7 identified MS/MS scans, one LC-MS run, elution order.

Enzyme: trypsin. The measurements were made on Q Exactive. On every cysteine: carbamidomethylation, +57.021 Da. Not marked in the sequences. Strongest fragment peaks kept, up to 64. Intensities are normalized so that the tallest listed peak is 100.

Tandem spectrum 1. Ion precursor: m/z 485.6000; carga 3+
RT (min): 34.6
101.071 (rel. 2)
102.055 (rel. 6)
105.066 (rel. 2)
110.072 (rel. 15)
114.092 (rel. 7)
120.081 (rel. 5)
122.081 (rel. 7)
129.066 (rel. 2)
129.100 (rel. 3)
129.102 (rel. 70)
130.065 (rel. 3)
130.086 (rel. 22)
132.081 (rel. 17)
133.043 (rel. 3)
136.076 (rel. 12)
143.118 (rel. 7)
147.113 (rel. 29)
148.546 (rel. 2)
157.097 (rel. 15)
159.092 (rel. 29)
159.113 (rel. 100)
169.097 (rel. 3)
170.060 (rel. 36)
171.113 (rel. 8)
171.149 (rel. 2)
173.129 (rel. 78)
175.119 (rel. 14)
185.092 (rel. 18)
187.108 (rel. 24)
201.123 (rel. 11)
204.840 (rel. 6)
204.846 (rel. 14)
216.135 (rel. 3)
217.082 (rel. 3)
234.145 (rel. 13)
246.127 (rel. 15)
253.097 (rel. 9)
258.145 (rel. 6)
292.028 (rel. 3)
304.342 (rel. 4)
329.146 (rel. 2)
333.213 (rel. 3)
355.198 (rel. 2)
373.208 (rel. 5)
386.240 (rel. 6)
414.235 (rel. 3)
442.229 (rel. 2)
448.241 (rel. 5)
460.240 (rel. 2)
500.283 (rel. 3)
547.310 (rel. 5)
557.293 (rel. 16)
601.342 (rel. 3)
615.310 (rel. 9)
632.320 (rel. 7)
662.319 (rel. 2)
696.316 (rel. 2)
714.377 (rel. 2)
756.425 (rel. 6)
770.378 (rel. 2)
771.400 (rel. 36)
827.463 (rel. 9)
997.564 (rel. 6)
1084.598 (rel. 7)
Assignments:
159.113: a2
129.102: y1-H2O
147.113: y1
187.108: b2
130.086: y1-NH3
557.293: y5
827.463: y8
1084.598: y11
102.055: E immonium
258.145: y2-H2O
997.564: y10
756.425: y7
373.208: y3
414.235: y8^2
169.097: b2-H2O
329.146: internal SPSG
442.229: y4-H2O
355.198: y3-H2O
460.240: y4
Putative peptide: SVSPSGLAAKPSPEK
Certainty: 0.99
Runners-up: none
Residues the ladder does not order: S1-V2, S3-P4, G6-L7, A9-K10, P13-E14

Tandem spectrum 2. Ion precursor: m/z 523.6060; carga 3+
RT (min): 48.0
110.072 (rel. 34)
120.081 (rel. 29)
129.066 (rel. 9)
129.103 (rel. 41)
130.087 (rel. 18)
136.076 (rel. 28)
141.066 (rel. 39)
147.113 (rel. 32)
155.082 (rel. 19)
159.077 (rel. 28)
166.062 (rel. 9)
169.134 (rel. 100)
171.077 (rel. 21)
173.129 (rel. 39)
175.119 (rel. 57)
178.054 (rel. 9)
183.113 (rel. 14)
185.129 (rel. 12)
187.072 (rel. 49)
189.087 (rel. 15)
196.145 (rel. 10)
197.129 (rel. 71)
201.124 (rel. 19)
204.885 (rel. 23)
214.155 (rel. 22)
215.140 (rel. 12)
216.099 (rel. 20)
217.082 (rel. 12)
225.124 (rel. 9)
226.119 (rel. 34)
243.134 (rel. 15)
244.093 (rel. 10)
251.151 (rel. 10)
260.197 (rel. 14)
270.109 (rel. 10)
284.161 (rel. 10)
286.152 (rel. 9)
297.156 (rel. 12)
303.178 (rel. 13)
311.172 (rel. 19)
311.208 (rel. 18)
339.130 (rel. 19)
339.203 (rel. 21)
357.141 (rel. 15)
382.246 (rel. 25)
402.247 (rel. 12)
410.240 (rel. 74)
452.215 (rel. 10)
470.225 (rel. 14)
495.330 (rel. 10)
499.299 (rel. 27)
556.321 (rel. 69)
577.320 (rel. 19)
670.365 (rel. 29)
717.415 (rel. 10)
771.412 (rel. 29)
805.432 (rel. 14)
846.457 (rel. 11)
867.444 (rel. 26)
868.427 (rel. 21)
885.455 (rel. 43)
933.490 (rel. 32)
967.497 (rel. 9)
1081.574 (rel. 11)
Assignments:
556.321: y5
175.119: y1
187.072: b2
885.455: y8
771.412: y7
670.365: y6
159.077: a2
499.299: y4
867.444: y8-H2O
868.427: y8-NH3
311.172: internal PVN
357.141: b4-H2O
470.225: b5-H2O
303.178: y2
402.247: y3
1081.574: y10
270.109: b3-H2O
967.497: y9-NH3
286.152: y2-NH3
Putative peptide: ADTSLPVNTNGPVQR
Certainty: 0.99
Runners-up: none
Residues the ladder does not order: A1-D2, T3-L5, P6-V7

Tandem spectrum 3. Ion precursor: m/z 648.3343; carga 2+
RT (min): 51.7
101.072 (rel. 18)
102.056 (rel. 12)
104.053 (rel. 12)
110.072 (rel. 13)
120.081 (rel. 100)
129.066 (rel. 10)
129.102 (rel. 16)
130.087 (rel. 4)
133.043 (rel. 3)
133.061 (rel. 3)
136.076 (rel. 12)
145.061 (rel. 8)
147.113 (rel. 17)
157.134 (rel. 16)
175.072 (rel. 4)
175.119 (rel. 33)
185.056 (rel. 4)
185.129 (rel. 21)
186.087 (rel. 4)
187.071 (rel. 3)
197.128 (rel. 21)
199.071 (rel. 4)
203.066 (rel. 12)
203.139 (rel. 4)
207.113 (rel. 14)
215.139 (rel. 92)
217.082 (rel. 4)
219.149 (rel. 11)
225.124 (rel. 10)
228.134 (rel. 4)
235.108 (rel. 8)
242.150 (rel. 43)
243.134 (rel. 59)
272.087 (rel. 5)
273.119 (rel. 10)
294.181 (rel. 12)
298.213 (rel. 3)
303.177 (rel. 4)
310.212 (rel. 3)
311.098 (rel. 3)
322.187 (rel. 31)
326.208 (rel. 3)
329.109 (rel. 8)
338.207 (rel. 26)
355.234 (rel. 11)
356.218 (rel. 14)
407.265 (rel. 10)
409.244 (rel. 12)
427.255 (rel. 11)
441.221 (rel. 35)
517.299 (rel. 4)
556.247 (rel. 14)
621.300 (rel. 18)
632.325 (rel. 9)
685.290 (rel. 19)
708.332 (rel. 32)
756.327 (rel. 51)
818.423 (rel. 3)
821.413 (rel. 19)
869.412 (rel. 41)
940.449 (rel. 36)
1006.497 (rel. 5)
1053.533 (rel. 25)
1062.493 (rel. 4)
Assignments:
215.139: a2
243.134: b2
756.327: y6
869.412: y7
940.449: y8
441.221: y3
175.119: y1
338.207: b3-H2O
1053.533: y9
185.129: internal LA
685.290: y5
157.134: internal LA-CO
356.218: b3
556.247: y4
110.072: H immonium
102.056: a1
409.244: b4-H2O
427.255: b4
225.124: b2-H2O
298.213: internal ILA
Putative peptide: EILALAEDHER
Certainty: 0.99
Runners-up: none
Residues the ladder does not order: E1-I2, H9-E10

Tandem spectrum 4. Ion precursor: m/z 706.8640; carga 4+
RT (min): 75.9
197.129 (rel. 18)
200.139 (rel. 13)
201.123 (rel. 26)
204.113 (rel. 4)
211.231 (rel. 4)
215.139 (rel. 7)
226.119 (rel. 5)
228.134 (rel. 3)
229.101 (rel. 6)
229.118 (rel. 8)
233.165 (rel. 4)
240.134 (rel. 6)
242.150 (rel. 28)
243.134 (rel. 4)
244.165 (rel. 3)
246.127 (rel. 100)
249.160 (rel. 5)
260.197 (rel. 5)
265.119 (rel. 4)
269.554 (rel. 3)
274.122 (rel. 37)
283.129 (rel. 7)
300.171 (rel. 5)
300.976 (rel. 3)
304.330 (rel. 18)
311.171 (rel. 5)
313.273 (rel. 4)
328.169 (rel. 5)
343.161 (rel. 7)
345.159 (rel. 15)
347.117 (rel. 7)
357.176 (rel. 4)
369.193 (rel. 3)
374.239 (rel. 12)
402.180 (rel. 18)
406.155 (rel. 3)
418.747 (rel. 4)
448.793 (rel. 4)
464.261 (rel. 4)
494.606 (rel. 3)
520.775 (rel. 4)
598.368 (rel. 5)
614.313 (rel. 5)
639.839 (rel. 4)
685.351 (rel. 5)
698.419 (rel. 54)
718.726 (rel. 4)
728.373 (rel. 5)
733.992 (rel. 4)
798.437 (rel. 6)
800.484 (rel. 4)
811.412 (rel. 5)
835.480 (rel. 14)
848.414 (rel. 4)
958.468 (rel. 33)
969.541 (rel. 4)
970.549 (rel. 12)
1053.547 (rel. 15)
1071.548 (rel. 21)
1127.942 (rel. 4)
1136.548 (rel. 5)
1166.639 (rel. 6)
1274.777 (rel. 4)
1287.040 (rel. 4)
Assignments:
246.127: a2
698.419: y6
274.122: b2
958.468: b9
242.150: internal IQ
1071.548: b10
402.180: internal CIQ
345.159: b3
1053.547: y9
835.480: y7
200.139: internal AK
374.239: y3
347.117: internal WC
215.139: internal EL-CO
1166.639: y10
300.171: internal LW
728.373: b7
811.412: b8-H2O
260.197: y2
226.119: internal PQ
243.134: internal EL
357.176: internal PTGT
228.134: internal QV
Putative peptide: CIAKPTGTELWCIQLAM(ox)HPQVNLK
Certainty: 0.90
Runners-up: none
Residues the ladder does not order: C1-I2, K4-G7, T8-E9, W11-Q14, A16-M17, P19-V21, L23-K24

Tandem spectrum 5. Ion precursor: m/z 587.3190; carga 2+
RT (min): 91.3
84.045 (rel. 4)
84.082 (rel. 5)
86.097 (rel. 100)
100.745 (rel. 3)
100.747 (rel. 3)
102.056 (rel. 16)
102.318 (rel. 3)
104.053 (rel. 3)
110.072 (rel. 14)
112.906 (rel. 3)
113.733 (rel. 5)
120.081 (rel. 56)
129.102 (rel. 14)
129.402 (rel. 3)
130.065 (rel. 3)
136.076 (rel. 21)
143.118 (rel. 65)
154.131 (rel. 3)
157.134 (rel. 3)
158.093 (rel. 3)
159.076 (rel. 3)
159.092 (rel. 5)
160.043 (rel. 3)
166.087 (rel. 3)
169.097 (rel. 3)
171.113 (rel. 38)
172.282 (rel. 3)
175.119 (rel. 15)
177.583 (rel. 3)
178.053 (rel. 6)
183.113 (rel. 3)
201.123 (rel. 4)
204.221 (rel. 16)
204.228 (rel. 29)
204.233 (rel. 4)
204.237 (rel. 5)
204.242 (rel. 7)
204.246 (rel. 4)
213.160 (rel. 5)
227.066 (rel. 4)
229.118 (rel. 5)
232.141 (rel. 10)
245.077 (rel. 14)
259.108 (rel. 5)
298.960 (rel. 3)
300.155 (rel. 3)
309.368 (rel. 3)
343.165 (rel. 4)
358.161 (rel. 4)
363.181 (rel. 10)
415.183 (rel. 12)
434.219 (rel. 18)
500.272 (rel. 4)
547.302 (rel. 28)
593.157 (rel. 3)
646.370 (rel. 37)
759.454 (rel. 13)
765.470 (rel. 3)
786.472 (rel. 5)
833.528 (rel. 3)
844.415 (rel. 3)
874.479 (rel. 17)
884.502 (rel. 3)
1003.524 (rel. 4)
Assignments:
86.097: L/I immonium
143.118: a2
171.113: b2
646.370: y6
547.302: y5
434.219: y4
874.479: y8
102.056: E immonium
175.119: y1
245.077: internal ED
759.454: y7
415.183: b4
232.141: y2
363.181: y3
229.118: internal DI
213.160: internal IV
227.066: internal ED-H2O
358.161: internal LED
84.045: E-H2O immonium
1003.524: y9
201.123: internal DI-CO
104.053: M immonium
158.093: y1-NH3
300.155: b3
Putative peptide: GLEDIVLAMGR
Certainty: 0.99
Runners-up: none
Residues the ladder does not order: G1-L2

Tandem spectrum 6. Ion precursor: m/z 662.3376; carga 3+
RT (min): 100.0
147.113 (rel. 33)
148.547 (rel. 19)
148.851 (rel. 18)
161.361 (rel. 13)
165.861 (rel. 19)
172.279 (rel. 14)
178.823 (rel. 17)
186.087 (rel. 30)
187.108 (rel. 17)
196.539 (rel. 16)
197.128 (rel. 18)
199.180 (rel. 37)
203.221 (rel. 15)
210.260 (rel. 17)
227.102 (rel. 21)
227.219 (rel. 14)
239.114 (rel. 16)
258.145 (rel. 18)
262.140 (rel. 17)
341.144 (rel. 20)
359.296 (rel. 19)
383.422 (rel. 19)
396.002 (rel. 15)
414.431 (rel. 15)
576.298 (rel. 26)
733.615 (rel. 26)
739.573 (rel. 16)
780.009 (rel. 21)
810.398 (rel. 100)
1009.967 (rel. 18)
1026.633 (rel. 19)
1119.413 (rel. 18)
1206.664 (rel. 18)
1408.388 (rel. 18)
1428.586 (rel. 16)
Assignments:
810.398: y7
147.113: y1
186.087: b2
576.298: y5
258.145: internal ASV
262.140: y2
Putative peptide: ANNTIYGLAASVFSSNIDK
Certainty: 0.90
Runners-up: none
Residues the ladder does not order: A1-N2, N3-V12, F13-S14, S15-I17

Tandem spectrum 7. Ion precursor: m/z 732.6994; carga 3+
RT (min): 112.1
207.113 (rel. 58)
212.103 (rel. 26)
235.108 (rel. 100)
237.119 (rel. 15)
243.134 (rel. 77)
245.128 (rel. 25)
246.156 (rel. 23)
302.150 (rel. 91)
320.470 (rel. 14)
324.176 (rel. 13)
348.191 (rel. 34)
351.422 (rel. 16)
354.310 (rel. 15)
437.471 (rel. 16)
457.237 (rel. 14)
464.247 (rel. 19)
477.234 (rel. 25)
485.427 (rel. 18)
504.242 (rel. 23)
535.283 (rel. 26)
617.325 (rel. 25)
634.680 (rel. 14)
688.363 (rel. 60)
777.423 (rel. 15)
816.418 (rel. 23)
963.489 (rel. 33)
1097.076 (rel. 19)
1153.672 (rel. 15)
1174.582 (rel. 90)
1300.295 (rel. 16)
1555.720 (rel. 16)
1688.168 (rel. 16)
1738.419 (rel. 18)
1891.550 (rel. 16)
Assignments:
235.108: b2
302.150: internal PFG
1174.582: y10
243.134: internal LE
688.363: y6
207.113: a2
348.191: b3
963.489: y8
212.103: internal PN
617.325: y5
477.234: b4
245.128: internal PF
246.156: y2
816.418: y7
504.242: y4
Putative peptide: SFLELPFGMPNFQAIEEAR
Certainty: 0.99
Runners-up: none
Residues the ladder does not order: S1-F2, L5-M9, P10-N11, A18-R19